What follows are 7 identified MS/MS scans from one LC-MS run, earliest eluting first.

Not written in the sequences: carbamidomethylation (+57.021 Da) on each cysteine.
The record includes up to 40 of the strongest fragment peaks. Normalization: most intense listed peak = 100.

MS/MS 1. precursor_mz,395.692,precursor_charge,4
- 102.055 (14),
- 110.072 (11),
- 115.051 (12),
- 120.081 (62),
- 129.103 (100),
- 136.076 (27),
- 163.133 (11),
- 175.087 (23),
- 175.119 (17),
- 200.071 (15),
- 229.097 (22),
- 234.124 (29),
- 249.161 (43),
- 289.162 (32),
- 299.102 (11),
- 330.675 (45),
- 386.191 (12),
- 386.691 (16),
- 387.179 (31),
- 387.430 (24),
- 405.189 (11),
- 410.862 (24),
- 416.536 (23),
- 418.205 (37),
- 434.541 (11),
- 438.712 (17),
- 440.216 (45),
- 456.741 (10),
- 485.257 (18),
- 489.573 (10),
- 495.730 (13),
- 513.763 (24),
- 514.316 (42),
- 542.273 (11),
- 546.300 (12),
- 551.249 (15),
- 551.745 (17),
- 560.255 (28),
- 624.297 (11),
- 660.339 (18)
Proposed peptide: NFAKENSENKENR, probability 0.99
Formula: C64H102N22O25
Monoisotopic mass: 1578.7386 Da
Taxon: Homo sapiens
Explained peaks: Imm-E (102.055); Imm-F (120.081); y1 (175.119); a2 (234.124); y2 (289.162); y5 2+ (330.675); y6-H2O 2+ (386.191); b7-H2O 2+ (387.179); y10 3+ (416.536); y3 (418.205); y7 2+ (438.712); y11 3+ (440.216); y8 2+ (495.730); y4 (546.300); y9-H2O 2+ (551.249); y9-NH3 2+ (551.745); y9 2+ (560.255); y10 2+ (624.297); y5 (660.339)

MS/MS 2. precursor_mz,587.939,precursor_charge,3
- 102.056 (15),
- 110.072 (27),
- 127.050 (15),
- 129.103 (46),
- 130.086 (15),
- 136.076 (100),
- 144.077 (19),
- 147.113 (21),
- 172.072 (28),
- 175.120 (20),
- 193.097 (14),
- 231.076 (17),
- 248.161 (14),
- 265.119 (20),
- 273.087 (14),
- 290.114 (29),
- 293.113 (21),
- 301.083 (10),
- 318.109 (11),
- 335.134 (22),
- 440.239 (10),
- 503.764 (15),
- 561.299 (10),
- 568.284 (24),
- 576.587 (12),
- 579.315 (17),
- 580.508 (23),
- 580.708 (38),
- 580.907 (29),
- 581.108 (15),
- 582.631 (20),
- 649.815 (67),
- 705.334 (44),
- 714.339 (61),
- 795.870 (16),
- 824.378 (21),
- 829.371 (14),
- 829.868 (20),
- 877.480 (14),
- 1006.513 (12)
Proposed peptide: NGYEYEESTKNQATK, probability 0.99
Formula: C74H112N20O30
Monoisotopic mass: 1760.7853 Da
Taxon: Homo sapiens
Explained peaks: Imm-E (102.056); y1-H2O (129.103); y1-NH3 (130.086); Imm-Y (136.076); a2 (144.077); y1 (147.113); b2 (172.072); y2 (248.161); int YE-CO (265.119); int YE (293.113); b3-NH3 (318.109); b3 (335.134); y9 2+ (503.764); y5 (561.299); y10 2+ (568.284); y11 2+ (649.815); y12-H2O 2+ (705.334); y12 2+ (714.339); y13 2+ (795.870); y14 2+ (824.378); y8 (877.480); y9 (1006.513)

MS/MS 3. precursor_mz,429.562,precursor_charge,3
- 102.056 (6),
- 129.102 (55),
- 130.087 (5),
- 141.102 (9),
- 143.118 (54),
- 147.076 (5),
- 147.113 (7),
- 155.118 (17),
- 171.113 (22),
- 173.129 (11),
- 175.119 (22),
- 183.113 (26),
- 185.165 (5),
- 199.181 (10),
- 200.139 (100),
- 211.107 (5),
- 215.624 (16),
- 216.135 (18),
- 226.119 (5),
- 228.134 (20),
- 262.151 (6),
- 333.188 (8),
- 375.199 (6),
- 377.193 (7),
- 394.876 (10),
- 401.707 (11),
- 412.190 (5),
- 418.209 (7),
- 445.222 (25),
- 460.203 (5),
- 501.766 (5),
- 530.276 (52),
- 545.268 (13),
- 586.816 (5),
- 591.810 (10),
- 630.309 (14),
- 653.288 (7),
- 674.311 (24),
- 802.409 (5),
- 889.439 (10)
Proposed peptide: NLGLSKEDPASR, probability 0.99
Formula: C53H91N17O20
Monoisotopic mass: 1285.6626 Da
Taxon: Homo sapiens
Explained peaks: Imm-E (102.056); int LG-CO (143.118); int LG (171.113); y1 (175.119); a2 (200.139); b2-NH3 (211.107); y4 2+ (215.624); int SK (216.135); b2 (228.134); y2 (262.151); y3 (333.188); y7 2+ (401.707); y8 2+ (445.222); int SKED (460.203); y9 2+ (501.766); y10 2+ (530.276); y5 (545.268); y11 2+ (586.816); y6 (674.311); y7 (802.409); y8 (889.439)

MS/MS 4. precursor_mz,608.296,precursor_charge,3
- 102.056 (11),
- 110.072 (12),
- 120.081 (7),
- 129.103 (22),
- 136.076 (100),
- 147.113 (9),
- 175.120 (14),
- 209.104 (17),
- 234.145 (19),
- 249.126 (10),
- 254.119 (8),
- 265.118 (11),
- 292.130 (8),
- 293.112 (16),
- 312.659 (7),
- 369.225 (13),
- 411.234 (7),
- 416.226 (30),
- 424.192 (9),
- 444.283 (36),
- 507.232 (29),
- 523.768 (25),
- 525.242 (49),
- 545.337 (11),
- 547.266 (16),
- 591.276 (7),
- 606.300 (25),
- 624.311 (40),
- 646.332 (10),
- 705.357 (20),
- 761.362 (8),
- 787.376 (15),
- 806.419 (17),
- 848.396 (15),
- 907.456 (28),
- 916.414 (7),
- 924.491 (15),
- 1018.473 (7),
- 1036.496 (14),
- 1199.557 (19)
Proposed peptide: HATNTVYETTCTPISK, probability 0.99
Formula: C77H123N21O28S
Monoisotopic mass: 1821.8567 Da
Taxon: Homo sapiens
Explained peaks: Imm-E (102.056); Imm-H (110.072); y1-H2O (129.103); Imm-Y (136.076); y1 (147.113); b2 (209.104); y2 (234.145); b5-H2O 2+ (254.119); int YE-CO (265.118); int YE (293.112); b6 2+ (312.659); b4 (424.192); y4 (444.283); b5-H2O (507.232); b5 (525.242); y5 (545.337); y10-H2O 2+ (591.276); b6-H2O (606.300); b6 (624.311); y6 (705.357); b7 (787.376); y7 (806.419); y8 (907.456); b8 (916.414); y9 (1036.496); y10 (1199.557)

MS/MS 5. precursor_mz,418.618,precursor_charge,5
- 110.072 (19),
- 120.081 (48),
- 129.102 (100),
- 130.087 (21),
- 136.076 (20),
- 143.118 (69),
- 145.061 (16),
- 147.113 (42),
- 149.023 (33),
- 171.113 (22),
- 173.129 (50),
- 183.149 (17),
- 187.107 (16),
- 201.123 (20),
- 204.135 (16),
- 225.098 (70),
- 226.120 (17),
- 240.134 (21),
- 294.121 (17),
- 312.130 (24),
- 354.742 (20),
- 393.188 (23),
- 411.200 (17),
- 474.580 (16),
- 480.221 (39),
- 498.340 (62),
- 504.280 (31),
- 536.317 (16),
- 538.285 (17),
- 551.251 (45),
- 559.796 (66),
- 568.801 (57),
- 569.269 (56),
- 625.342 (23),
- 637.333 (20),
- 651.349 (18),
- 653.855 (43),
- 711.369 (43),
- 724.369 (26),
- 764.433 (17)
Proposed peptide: SHSVSAVDGLEDKLDNFKK, probability 0.99
Formula: C90H145N25O32
Monoisotopic mass: 2088.0487 Da
Taxon: Homo sapiens
Explained peaks: Imm-H (110.072); Imm-F (120.081); y1-H2O (129.102); y1-NH3 (130.087); int AV-CO (143.118); y1 (147.113); int AV (171.113); int SV (187.107); b2 (225.098); b3-H2O (294.121); b3 (312.130); b4-H2O (393.188); b4 (411.200); y12 3+ (474.580); b5-H2O (480.221); y8 2+ (504.280); y4 (536.317); y9-H2O 2+ (559.796); y9 2+ (568.801); b6 (569.269); y10 2+ (625.342); y5 (651.349); y11 2+ (653.855); y12 2+ (711.369); y6 (764.433)

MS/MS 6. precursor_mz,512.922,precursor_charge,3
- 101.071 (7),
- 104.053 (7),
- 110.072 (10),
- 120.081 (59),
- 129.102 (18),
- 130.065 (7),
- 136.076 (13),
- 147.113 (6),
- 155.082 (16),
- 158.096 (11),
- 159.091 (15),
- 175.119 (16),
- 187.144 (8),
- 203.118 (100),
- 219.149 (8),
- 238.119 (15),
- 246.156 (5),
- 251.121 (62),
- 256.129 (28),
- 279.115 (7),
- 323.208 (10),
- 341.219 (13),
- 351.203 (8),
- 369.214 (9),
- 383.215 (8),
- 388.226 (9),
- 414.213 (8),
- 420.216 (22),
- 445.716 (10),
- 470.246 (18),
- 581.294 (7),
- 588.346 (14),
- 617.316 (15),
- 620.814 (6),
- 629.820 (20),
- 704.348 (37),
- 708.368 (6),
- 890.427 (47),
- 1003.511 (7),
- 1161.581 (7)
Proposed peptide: FMPGTIWSFSHAR, probability 0.99
Formula: C72H101N19O17S
Monoisotopic mass: 1535.7344 Da
Taxon: Homo sapiens
Explained peaks: Imm-M (104.053); Imm-H (110.072); Imm-F (120.081); int PG (155.082); Imm-W (159.091); y1 (175.119); int PGT-H2O (238.119); y2 (246.156); a2 (251.121); int PGT (256.129); b2 (279.115); int PGTI (369.214); y3 (383.215); y11 3+ (420.216); y7 2+ (445.716); y4 (470.246); y10 2+ (581.294); y5 (617.316); y11-H2O 2+ (620.814); y11 2+ (629.820); y6 (704.348); y7 (890.427); y8 (1003.511); y10 (1161.581)

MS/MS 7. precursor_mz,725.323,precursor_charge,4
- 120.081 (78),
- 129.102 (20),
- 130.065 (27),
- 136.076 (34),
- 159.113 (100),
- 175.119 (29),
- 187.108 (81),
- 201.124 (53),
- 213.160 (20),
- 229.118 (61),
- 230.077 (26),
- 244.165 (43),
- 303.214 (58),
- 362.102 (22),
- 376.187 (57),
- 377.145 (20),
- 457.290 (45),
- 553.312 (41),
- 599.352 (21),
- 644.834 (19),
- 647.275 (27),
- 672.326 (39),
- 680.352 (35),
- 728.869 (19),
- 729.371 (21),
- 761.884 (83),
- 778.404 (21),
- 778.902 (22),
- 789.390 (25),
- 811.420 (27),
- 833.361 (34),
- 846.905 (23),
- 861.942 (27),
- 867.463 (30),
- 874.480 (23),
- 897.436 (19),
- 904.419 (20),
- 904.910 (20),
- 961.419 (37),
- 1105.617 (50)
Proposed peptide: SVVDMDLDDTDDGDDNAPLFYQPGKR, probability 0.90
Formula: C122H184N32O48S
Monoisotopic mass: 2897.2661 Da
Taxon: Homo sapiens
Explained peaks: Imm-F (120.081); Imm-Y (136.076); a2 (159.113); y1 (175.119); b2 (187.108); int DL-CO (201.124); int DL (229.118); int DN (230.077); y2 (303.214); int DMD (362.102); y4 (457.290); y9 2+ (553.312); b6 (647.275); y14 2+ (789.390); y22 3+ (833.361); y15 2+ (846.905); y16 2+ (904.419); y9 (1105.617)

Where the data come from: Organism(s): Homo sapiens. Recorded for this sample: strain: HEK293T; medium: DMEM with 10% fetal calf serum and 2 mM glutamine; method: Q Exactive, HCD, label-free. The sample was digested using trypsin. MS2 fragmentation method: HCD.